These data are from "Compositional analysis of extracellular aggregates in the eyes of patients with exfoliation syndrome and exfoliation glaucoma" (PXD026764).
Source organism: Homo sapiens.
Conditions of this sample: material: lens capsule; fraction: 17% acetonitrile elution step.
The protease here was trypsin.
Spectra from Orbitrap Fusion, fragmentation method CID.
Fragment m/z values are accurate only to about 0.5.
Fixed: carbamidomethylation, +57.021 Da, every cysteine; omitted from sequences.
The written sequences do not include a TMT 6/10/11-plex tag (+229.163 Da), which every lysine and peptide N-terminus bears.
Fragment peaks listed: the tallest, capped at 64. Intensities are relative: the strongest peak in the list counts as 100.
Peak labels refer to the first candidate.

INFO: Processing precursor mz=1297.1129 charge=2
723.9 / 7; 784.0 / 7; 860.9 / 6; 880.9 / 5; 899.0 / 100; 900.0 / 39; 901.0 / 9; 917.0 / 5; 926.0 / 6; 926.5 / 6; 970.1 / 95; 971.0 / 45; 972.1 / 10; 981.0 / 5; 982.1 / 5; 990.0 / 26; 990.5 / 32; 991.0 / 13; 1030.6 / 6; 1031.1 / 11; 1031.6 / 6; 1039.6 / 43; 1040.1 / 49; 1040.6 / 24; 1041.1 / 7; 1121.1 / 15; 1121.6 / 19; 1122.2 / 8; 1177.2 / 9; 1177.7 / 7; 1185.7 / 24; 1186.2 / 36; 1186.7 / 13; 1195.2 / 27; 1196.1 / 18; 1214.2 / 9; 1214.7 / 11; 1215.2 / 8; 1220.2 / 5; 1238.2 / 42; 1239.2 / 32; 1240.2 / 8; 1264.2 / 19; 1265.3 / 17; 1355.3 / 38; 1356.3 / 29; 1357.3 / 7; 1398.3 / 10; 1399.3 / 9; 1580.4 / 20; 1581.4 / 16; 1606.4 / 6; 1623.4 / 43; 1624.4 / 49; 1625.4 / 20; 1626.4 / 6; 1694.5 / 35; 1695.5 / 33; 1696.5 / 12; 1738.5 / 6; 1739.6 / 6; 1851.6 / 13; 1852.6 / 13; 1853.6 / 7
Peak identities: b6 at 899.0, b7 at 970.1, y14 isotope at 1624.4, b7 isotope at 971.0, y14 at 1623.4, b17++ at 1039.6, y11 at 1238.2, b6 isotope at 900.0, b10 at 1355.3, y15 at 1694.5, y15 isotope at 1695.5, y11 isotope at 1239.2, b10 isotope at 1356.3, b9 at 1195.2, b16++ at 990.0, b19++ at 1185.7, b12 at 1580.4, b9 isotope at 1196.1, b12 isotope at 1581.4, b18++ at 1121.1, b15 isotope at 1852.6, b15 at 1851.6, y12 at 1398.3, b20++ at 1214.2, b9-H2O at 1177.2, y12 isotope at 1399.3, b5 at 784.0, y6-H2O at 723.9, b14 isotope at 1739.6, y14-NH3 at 1606.4, b14 at 1738.5, y11-H2O at 1220.2
Shortlist:
  HSQTTDAPQCPQGTLQVYEGF - 99%
Chemical formula: C109[13C]4H170N29[15N]O38S
Explained intensity: 68%
Cleavages seen: 13 of 20
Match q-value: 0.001
Source protein: Collagen alpha-5(IV) chain (COL4A5, P29400)
Precursor neutral mass: 2592.211 Da
Termini: one end was not made by the enzyme
Order taken from the database: H1-T5, P8-Q9, P11-Q12, G13-T14